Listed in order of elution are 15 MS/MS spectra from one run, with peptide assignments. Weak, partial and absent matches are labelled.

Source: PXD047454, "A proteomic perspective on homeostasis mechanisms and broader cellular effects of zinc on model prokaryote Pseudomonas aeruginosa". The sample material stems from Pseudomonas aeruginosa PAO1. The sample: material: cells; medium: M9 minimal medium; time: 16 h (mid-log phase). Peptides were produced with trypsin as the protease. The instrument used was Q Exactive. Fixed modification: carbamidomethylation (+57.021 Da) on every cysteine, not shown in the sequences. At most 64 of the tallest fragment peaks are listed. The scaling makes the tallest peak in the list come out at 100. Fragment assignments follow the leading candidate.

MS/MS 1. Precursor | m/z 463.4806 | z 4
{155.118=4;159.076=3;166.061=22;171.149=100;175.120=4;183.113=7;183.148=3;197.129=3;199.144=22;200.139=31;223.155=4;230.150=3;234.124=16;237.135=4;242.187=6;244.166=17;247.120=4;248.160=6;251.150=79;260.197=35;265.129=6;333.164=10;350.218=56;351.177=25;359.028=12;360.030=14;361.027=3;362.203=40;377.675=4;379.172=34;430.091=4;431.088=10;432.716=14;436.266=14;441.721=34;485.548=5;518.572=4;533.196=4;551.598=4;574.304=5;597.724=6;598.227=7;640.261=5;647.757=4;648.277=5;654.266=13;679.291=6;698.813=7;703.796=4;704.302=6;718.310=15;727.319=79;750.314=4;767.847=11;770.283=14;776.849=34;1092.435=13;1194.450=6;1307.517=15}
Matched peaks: none made
Peptide: unknown

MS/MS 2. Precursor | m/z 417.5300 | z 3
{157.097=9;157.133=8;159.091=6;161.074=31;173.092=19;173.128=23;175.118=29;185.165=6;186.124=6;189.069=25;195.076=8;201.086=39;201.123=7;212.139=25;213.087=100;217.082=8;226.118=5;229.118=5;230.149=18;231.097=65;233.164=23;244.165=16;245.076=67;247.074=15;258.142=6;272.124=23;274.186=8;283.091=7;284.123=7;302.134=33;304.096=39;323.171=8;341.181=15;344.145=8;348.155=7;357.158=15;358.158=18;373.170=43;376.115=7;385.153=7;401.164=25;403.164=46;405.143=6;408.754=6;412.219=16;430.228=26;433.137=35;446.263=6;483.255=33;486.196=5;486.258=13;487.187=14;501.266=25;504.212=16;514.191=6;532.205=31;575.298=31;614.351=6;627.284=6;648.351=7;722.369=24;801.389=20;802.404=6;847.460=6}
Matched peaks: none made
Peptide: unidentified

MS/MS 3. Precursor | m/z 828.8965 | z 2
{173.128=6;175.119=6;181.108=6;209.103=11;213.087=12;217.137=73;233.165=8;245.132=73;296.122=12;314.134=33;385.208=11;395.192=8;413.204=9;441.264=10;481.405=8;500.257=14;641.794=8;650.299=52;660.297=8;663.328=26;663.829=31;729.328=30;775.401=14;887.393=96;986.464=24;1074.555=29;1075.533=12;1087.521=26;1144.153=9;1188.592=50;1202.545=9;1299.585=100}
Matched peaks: none made
Peptide: unidentified
Seems to contain ions of: MLLPDTVGTGGDSHTR (2+), giving 175.119 y1; 245.132 b2; 500.257 y4; 729.328 y7; 887.393 y9; 986.464 y10; 1202.545 y12; 1299.585 y13

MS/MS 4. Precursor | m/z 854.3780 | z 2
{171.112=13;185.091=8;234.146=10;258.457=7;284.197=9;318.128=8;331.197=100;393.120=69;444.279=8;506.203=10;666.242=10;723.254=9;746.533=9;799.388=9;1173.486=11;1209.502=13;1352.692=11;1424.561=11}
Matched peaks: none made
Peptide: no confident match

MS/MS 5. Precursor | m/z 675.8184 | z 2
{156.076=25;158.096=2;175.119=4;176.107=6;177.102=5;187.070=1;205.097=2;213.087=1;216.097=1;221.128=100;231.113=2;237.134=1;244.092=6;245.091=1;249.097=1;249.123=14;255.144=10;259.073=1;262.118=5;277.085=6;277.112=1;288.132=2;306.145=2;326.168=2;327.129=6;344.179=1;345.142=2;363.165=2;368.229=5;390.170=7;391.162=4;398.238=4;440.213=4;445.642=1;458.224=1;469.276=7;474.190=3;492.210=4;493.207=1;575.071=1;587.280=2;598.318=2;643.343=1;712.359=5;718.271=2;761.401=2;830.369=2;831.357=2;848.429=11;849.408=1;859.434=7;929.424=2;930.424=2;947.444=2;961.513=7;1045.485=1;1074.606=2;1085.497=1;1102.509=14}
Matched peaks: none made
Peptide: no confident match

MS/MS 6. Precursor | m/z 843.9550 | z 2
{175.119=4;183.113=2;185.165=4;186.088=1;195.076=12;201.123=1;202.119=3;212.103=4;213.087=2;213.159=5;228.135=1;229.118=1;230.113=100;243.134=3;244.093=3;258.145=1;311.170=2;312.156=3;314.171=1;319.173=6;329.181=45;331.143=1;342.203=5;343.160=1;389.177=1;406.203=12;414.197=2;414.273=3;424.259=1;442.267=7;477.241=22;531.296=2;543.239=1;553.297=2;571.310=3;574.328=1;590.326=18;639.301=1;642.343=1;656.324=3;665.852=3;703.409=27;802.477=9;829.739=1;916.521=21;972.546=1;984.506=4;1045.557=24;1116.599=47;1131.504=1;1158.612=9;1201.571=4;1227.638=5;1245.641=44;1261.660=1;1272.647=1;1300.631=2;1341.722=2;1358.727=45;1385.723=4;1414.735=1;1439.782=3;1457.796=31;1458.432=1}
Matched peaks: 175.119 y1 +R; 319.173 y3 +GS; 406.203 y4 +S; 477.241 y5 +A; 590.326 y6 +I; 703.409 y7 +I; 802.477 y8 +V; 916.521 y9 +N; 1045.557 y10 +E; 1116.599 y11 +A; 1245.641 y12 +E; 1358.727 y13 +L; 1457.796 y14 +V; 230.113 b2 +TQ; 329.181 b3 +V; 442.267 b4 +L; 571.310 b5 +E; 642.343 b6 +A; 984.506 b9 +ENV; 389.177 y4-NH3; 1227.638 y12-H2O; 1439.782 y14-H2O; 212.103 b2-H2O; 213.087 b2-NH3; 311.170 b3-H2O; 312.156 b3-NH3; 424.259 b4-H2O; 553.297 b5-H2O; 202.119 a2; 414.273 a4; 185.165 internal VL-CO; 213.159 internal VL; 228.135 internal QV; 243.134 internal LE; 244.093 internal EN; 314.171 internal LEA; 342.203 internal VLE; 343.160 internal ENV; 414.197 internal AENV
Peptide: TQVLEAENVIIASGSR
P(correct): 90%
Formula: C71H123N21O26

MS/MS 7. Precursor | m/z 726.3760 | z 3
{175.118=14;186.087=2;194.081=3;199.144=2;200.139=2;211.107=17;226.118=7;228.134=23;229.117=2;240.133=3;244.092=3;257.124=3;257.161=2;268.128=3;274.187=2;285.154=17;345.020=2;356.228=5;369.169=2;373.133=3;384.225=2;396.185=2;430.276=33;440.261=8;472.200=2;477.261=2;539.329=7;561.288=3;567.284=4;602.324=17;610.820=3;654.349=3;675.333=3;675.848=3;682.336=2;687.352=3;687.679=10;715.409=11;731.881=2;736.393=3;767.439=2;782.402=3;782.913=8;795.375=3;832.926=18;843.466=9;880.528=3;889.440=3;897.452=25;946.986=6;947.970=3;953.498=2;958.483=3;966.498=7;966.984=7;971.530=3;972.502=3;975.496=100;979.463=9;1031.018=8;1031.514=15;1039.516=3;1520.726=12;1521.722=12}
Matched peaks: none made
Peptide: none found

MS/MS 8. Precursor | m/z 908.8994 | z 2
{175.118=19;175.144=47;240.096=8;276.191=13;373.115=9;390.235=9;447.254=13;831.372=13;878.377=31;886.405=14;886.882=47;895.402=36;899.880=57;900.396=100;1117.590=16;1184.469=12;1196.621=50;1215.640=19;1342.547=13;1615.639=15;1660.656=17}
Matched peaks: none made
Peptide: no confident match

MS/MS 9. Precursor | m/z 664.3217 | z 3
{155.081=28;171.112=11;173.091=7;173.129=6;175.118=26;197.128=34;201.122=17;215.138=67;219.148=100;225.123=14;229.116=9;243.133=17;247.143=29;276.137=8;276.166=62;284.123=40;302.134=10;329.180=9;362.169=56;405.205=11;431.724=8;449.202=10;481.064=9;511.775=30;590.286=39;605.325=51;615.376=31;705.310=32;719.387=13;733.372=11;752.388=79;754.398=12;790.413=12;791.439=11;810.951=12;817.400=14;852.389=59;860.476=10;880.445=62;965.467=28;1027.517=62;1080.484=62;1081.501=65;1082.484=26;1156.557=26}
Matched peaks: none made
Peptide: unidentified
Seems to contain ions of: ATEFQFTVTER (2+), giving 173.091 b2; 175.118 y1; 302.134 b3; 449.202 b4; 605.325 y5; 1027.517 y8; 1156.557 y9

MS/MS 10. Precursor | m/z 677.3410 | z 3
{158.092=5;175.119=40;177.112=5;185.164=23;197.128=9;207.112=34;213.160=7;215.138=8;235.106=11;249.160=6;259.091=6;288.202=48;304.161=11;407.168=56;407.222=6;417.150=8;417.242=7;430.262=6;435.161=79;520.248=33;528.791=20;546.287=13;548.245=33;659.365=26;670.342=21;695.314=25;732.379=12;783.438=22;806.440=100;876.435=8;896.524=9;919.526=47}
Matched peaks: none made
Peptide: no confident match

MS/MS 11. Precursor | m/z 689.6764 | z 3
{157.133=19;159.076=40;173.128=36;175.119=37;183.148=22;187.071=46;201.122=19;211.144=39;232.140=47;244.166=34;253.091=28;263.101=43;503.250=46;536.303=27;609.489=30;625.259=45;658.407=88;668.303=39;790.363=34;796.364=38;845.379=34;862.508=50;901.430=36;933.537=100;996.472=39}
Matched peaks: none made
Peptide: no reliable match

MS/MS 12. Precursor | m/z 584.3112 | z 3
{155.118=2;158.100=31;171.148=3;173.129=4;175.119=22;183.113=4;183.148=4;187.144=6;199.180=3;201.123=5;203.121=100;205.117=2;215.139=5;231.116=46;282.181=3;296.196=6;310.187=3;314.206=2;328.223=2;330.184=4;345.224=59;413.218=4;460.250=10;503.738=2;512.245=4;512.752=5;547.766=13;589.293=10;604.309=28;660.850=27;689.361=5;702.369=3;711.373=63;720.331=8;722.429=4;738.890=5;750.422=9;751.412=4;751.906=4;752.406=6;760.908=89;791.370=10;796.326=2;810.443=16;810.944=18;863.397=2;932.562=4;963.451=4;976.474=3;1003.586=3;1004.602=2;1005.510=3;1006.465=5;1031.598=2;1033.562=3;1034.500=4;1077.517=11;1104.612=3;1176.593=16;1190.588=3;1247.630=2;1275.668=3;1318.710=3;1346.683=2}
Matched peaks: 175.119 y1 +R; 711.373 y12++; 760.908 y13++ +V; 810.443 y14++ +V; 231.116 b2 +MV; 330.184 b3 +V; 702.369 y12-H2O++; 751.906 y13-H2O++; 203.121 a2; 173.129 internal VT-CO; 183.113 internal VT-H2O; 201.123 internal VT; 752.406 y13-H2O++ iso1; 810.944 y14++ iso1
Peptide: MVVYRRVTGQGQNSR
P(correct): 40%

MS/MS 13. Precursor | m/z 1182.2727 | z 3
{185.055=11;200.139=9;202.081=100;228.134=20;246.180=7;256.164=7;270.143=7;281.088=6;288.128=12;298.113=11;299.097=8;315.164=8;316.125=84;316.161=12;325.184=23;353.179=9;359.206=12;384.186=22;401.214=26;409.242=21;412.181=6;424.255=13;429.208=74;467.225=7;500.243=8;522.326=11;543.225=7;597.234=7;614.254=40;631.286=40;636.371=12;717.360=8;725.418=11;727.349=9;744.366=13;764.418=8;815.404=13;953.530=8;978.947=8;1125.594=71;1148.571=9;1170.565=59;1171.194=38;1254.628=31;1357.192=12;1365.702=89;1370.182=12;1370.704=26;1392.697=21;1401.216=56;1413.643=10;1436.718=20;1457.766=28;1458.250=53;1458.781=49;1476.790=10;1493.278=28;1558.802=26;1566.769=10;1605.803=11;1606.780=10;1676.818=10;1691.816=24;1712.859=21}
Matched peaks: none made
Peptide: no peptide assigned

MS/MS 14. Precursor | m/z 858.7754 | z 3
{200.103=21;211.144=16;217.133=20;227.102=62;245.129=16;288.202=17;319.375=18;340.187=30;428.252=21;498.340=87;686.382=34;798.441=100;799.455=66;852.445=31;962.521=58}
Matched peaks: 288.202 y2 +IR; 686.382 y6; 799.455 y7 +L; 962.521 y8 +Y; 200.103 b2 +AQ
Peptide: AQMTEAIEQILNGNVYLPSDVIR
P(correct): 60%

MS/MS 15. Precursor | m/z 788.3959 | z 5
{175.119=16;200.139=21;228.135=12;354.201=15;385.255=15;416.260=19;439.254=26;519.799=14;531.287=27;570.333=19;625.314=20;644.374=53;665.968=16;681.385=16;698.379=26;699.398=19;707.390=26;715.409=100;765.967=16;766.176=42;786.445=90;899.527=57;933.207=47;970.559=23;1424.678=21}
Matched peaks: 175.119 y1 +R; 385.255 y3 +PL; 570.333 y5 +GQ; 707.390 y6 +H; 354.201 y6++; 519.799 y9++ +AFL; 698.379 y12++ +EID
Peptide: IPTADLEDLRPGHPDEASHGVTYAEIDAFLHGQPLR
P(correct): 60%
Looks chimeric with: QVILGSTPLLDADAALAALDAAVR (3+), giving 228.135 b2; 416.260 y4; 531.287 y5; 644.374 y6; 699.398 b7; 715.409 y7; 786.445 y8; 899.527 y9